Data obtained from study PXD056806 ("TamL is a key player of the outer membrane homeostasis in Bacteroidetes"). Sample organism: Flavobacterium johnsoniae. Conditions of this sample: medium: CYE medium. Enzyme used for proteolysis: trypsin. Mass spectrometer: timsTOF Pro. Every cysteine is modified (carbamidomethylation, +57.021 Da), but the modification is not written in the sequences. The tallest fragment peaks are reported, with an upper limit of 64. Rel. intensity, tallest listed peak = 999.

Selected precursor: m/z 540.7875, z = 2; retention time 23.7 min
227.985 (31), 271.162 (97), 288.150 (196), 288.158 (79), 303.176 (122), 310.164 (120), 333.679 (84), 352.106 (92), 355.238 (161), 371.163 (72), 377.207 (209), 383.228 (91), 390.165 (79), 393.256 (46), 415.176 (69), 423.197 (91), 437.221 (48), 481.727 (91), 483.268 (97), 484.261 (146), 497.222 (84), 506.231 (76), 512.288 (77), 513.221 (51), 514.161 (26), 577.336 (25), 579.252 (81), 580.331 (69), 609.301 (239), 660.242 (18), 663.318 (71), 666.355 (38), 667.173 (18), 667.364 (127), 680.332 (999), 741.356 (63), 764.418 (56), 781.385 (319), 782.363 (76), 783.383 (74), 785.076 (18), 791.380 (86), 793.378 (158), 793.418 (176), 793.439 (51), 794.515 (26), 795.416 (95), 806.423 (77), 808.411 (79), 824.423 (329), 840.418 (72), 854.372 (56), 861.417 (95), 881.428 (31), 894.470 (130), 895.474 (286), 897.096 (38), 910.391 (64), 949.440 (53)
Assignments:
m/z 680.332: y_6+
m/z 609.301: y_5+
m/z 793.418: y_7+
m/z 894.470: y_8+
m/z 383.228: b_4-H2O+
m/z 288.158: b_3+
m/z 663.318: y_6-NH3+
What it could be: {"SVTIAGQNYK": "90%"}
Modified residues: none | Mass error: -0.6 ppm | Bonds covered: 4 of 9 | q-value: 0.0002 | Observed mass: 1079.560 Da